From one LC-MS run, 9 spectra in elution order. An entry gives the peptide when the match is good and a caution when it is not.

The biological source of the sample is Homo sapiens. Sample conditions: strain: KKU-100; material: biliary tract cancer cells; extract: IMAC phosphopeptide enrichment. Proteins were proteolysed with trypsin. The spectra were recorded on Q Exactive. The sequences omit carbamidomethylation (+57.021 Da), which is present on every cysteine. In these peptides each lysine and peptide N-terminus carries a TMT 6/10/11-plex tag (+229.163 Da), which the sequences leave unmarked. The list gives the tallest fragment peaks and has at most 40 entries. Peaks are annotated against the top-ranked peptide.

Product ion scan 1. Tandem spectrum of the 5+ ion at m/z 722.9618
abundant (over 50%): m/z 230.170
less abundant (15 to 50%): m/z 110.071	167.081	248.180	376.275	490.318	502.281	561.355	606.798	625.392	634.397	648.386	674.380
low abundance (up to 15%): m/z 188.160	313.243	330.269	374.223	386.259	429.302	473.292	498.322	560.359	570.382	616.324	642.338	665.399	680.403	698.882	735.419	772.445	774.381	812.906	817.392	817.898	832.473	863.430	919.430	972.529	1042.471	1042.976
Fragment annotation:
376.275,y1 +K
490.318,y2 +N
561.355,y3 +A
648.386,y4 +S
735.419,y5 +S
832.473,y6 +P
374.223,b2 +GS
502.281,b3 +Q
616.324,b4 +N
919.430,b7 +SSE
606.798,b9++ +HR
1042.471,b18++
473.292,y2-NH3
972.529,y8-H3PO4
665.399,y9-H3PO4++
772.445,y11-H3PO4++
817.392,b14-H2O++
429.302,internal KA
110.071,H immonium
230.170,whole tag
817.898,b14-H2O++ isotope
1042.976,b18++ isotope
Peptide call: GSQNSSEHRPPASSTSEDVKAS[Phospho]PSSANK as its M+1 isotope
Confidence: 98%
Bond coverage: 12 of 27

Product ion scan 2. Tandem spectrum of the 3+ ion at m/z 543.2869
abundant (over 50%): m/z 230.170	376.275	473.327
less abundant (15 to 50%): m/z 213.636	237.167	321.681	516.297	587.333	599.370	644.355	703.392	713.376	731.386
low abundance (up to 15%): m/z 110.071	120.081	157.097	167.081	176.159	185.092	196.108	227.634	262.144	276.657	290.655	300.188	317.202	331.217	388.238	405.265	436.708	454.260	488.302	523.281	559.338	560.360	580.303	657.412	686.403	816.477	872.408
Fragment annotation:
376.275,y1 +K
473.327,y2 +P
237.167,y2++
331.217,b1 +T
388.238,b2 +G
516.297,b3 +Q
587.333,b4 +A
644.355,b5 +G
731.386,b6 +S
599.370,y4-H3PO4
300.188,y4-H3PO4++
686.403,y5-H3PO4
713.376,b6-H2O
488.302,a3
559.338,a4
703.392,a6
230.170,whole tag
Peptide call: TGQAGSLSGS[Phospho]PK
Confidence: 85%
Runners-up: TGQAGSLS[Phospho]GSPK (confidence 15%)
The fragments leave the site open.
Bond coverage: 8 of 11

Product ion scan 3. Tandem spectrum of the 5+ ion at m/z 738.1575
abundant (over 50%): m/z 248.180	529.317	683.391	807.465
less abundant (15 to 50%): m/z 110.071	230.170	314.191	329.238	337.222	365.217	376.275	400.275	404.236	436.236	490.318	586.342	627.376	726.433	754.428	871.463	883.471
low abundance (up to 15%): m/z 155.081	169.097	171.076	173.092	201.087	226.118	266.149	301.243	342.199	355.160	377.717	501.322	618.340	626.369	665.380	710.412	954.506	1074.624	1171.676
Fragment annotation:
376.275,y1 +K
490.318,y2 +N
627.376,y3 +H
314.191,y3++
871.463,y5 +PM[Oxidation]
436.236,y5++
618.340,y9++
710.412,y4-CH4SO
807.465,y5-CH4SO
404.236,y5-CH4SO++
1074.624,y8-CH4SO
1171.676,y9-CH4SO
586.342,y9-CH4SO++
110.071,H immonium
230.170,whole tag
Peptide call: ARVAEPGAEATSSTGEES[Phospho]GSEHPPAVPM[Oxidation]HNK as its M+2 isotope
Confidence: 10%
Runners-up: ARVAEPGAEATSSTGEESGS[Phospho]EHPPAVPM[Oxidation]HNK as its M+2 isotope (confidence 10%); ARVAEPGAEATS[Phospho]STGEESGSEHPPAVPM[Oxidation]HNK as its M+2 isotope (confidence 10%); ARVAEPGAEATSS[Phospho]TGEESGSEHPPAVPM[Oxidation]HNK as its M+2 isotope (confidence 10%)
The fragments leave the site open.

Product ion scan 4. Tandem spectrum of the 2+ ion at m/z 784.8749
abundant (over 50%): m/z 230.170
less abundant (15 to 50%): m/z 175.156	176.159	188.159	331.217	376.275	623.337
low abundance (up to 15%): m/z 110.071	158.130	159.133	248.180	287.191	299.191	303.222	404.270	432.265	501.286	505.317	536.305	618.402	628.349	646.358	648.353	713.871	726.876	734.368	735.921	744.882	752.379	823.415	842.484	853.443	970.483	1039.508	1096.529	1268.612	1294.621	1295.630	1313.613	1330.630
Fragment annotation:
376.275,y1 +K
536.305,y2 +C
623.337,y3 +S
752.379,y4 +E
823.415,y5 +A
970.483,y6 +F
331.217,b1 +T
432.265,b2 +T
734.368,y4-H2O
1039.508,y7-H3PO4
501.286,b3-H3PO4
648.353,b4-H3PO4
303.222,a1
404.270,a2
230.170,whole tag
Peptide call: TTS[Phospho]FAESCK
Confidence: 99%
Bond coverage: 8 of 8

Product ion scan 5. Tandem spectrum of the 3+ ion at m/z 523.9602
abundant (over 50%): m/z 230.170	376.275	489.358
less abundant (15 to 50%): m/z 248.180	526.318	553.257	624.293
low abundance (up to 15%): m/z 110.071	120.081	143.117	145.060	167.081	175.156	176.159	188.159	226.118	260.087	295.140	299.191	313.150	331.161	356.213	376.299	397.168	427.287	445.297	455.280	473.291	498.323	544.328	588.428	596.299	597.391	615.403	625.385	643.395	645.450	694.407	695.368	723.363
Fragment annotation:
376.275,y1 +K
489.358,y2 +I
588.428,y3 +V
645.450,y4 +G
397.168,b1 +S[Phospho]
553.257,b3 +GV
624.293,b4 +A
723.363,b5 +V
356.213,b2-H3PO4
455.280,b3-H3PO4
526.318,b4-H3PO4
625.385,b5-H3PO4
596.299,a4
695.368,a5
260.087,internal SDG
230.170,whole tag
Peptide call: S[Phospho]GVAVSDGVIK
Confidence: 99%
Bond coverage: 8 of 10

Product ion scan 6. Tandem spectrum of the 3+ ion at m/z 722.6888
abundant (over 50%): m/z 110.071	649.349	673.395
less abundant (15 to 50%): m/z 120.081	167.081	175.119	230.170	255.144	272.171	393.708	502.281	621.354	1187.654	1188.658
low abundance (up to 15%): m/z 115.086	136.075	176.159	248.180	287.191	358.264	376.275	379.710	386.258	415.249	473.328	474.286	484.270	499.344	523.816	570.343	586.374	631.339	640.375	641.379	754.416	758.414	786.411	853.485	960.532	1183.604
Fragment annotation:
175.119,y1 +R
272.171,y2 +P
287.191,b1 +G
415.249,b2 +Q
502.281,b3 +S
649.349,b4 +F
786.411,b5 +H
393.708,b5++
255.144,y2-NH3
640.375,y6-H3PO4
754.416,y7-H3PO4
853.485,y8-H3PO4
1183.604,y11-H3PO4
484.270,b3-H2O
631.339,b4-H2O
474.286,a3
621.354,a4
758.414,a5
110.071,H immonium
120.081,F immonium
230.170,whole tag
Peptide call: GQSFHVNSEVNSVLS[Phospho]PR
Confidence: 80%
Runners-up: GQSFHVNSEVNS[Phospho]VLSPR (confidence 20%)
The fragments leave the site open.

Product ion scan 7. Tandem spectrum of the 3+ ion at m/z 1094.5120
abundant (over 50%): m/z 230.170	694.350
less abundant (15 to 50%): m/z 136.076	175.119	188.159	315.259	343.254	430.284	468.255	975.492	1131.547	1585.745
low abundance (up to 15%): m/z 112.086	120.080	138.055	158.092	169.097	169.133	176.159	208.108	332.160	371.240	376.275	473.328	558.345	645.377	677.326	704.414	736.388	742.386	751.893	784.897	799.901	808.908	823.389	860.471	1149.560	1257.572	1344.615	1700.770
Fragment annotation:
175.119,y1 +R
694.350,y6
823.389,y7 +E
1257.572,y11
1344.615,y12 +S
1585.745,y14 +LQ
1700.770,y15 +N[Deamidated]
343.254,b1 +L
430.284,b2 +S
558.345,b3 +Q
645.377,b4 +S
860.471,b6 +SQ
975.492,b7 +D
158.092,y1-NH3
677.326,y6-NH3
1131.547,b9-H3PO4
742.386,b12-H3PO4++
799.901,b13-H3PO4++
315.259,a1
169.097,internal PA
332.160,internal PAY
468.255,internal PVRN[Deamidated]
112.086,R-NH3 immonium
120.080,F immonium
136.076,Y immonium
230.170,whole tag
Peptide call: LSQSSQDS[Phospho]SPVRN[Deamidated]LQSFGTEEPAYSTR
Confidence: 85%
Bond coverage: 13 of 26

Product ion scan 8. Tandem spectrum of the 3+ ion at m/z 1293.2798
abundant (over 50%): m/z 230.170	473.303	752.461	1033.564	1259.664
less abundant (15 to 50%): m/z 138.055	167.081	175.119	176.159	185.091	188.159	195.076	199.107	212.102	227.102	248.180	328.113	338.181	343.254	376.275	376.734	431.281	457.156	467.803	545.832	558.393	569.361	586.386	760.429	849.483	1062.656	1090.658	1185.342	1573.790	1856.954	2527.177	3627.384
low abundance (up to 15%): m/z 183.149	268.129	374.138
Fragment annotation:
175.119,y1 +R
338.181,y2 +Y
849.483,y7
1033.564,y9 +PS
1259.664,y11 +PE
473.303,b2 +SR
586.386,b3 +I
569.361,b3-NH3
752.461,b5-H3PO4
376.734,b5-H3PO4++
1090.658,b8-H3PO4
545.832,b8-H3PO4++
558.393,a3
167.081,internal PS-H2O
185.091,internal PS
199.107,internal TP
227.102,internal PE
328.113,internal PDD
374.138,internal PEM[Oxidation]
457.156,internal PDDE
230.170,whole tag
Peptide call: SRIPS[Phospho]PLQPEM[Oxidation]QGTPDDEPSEPEPSPSTLIYR as its M+2 isotope
Confidence: 85%
Bond coverage: 7 of 31

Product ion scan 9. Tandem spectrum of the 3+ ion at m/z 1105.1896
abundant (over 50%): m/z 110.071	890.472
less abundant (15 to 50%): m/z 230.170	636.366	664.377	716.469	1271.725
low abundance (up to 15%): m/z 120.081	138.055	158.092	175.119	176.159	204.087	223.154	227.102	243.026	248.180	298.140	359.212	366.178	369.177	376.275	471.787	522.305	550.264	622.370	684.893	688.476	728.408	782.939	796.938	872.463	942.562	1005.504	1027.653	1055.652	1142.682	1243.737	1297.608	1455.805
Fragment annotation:
175.119,y1 +R
522.305,y4 +FLS
664.377,y6 +AA
890.472,y8 +PE
1005.504,y9 +D
359.212,b1 +E
716.469,b2 +K
942.562,b4 +PE
471.787,b4++
1055.652,b5 +L
1142.682,b6 +S
1271.725,b7 +E
636.366,b7++
684.893,b8++ +P
1455.805,b9 +S
728.408,b9++
796.938,b10++ +H
158.092,y1-NH3
872.463,y8-H2O
688.476,a2
1027.653,a5
1243.737,a7
227.102,internal PE
298.140,internal PEA
369.177,internal PEAA
110.071,H immonium
120.081,F immonium
230.170,whole tag
Peptide call: EKPELSEPSHLNGPS[Phospho]S[Phospho]DPEAAFLSR as its M+1 isotope
Confidence: 55%
Runners-up: EKPELSEPSHLN[Deamidated]GPS[Phospho]S[Phospho]DPEAAFLSR (confidence 40%)
The extra dalton could be deamidation or an isotope peak.